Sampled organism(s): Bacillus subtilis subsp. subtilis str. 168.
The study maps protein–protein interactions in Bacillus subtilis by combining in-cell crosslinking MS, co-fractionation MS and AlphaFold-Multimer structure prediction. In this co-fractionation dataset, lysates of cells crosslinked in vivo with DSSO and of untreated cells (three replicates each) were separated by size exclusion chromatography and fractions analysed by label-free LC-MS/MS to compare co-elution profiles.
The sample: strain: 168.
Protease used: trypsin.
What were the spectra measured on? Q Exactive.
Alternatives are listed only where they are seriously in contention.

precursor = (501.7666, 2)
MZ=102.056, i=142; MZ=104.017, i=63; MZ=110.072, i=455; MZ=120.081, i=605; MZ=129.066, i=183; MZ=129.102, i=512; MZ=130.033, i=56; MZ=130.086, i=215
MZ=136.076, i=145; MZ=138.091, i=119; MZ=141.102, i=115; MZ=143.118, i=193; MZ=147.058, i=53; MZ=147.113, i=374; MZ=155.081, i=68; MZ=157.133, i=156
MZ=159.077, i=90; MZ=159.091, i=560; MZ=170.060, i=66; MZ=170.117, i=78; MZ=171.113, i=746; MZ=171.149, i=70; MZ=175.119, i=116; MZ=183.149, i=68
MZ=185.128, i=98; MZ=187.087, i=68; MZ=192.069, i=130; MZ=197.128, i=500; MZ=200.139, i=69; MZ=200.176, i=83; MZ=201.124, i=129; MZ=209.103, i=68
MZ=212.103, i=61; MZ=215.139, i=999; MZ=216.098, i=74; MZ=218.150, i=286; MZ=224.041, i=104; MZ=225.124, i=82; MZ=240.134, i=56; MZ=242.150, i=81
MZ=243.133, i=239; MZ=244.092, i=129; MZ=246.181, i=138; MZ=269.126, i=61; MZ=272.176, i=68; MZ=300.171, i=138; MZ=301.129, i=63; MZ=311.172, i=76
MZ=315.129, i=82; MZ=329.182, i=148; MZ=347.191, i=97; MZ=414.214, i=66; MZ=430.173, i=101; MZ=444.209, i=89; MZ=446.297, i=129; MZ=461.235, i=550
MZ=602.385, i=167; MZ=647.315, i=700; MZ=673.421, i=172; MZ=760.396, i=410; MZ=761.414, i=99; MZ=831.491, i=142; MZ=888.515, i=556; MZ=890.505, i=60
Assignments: 147.113: y(1)+, 218.150: y(2)+, 347.191: y(3)+, 461.235: y(4)+, 647.315: y(5)+, 760.396: y(6)+, 243.133: b(2)+, 129.102: y(1)-H2O+, 130.086: y(1)-NH3+, 200.139: y(2)-H2O+, 201.124: y(2)-NH3+, 329.182: y(3)-H2O+, 444.209: y(4)-NH3+, 225.124: b(2)-H2O+, 102.056: a(1)+, 215.139: a(2)+, 315.129: internal-NEA, 414.214: internal-LWN, 430.173: internal-WNE, 159.091: imm(W)
Match: EILWNEAK
How sure: 99%
Calculated monoisotopic mass: 1001.5182 Da
Precursor mass error: +0.4 ppm
Share of listed intensity explained: 46%
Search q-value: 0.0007
Protein match: Nitric oxide synthase oxygenase (nos, O34453)
Taxon: Bacillus subtilis
Order not fixed by the main ion series: E1-I2